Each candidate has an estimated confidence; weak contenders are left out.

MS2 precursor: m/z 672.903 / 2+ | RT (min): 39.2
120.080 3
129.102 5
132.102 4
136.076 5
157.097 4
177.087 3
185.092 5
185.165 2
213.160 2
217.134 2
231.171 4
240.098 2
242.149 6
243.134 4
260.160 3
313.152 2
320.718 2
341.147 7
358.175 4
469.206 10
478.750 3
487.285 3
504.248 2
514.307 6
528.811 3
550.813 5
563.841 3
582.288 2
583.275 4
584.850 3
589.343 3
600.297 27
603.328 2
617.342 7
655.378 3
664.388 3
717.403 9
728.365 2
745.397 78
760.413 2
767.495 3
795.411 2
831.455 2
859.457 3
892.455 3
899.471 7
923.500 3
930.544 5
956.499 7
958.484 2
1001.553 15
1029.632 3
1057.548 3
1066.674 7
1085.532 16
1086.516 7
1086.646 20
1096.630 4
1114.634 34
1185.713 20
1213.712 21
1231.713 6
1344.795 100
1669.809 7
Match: SPYQRKAGLLVL [0.99]
Mods: none
Theoretical neutral mass: 1343.7925 Da
Intensity explained: 44%
Bonds covered: 6 of 11
Source protein: Importin-4 (IPO4, Q8TEX9)
Position in protein: 365-376
Species: Homo sapiens
Observed mass: 1343.791 Da
Assigned peaks:
132.102: y1
136.076: imm(Y)
157.097: a2
185.092: b2
213.160: y2-H2O
231.171: y2
664.388: precursor-NH3(2+)
760.413: b6
831.455: b7
1001.553: b9
1086.646: a10
1096.630: b10-H2O
1114.634: b10
1185.713: a11
1213.712: b11
1344.795: precursor

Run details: The biological material was derived from Homo sapiens. The sample: strain: C1R.B*07:02; material: B-lymphoblastoid cells; genotype: transfected with HLA-B*07:02; treatment: uninfected; extract: HLA class I peptides immunopurified with W6/32 antibody; fraction: pool 5. Enzyme field: none; sample not digested. Acquisition instrument: Q Exactive.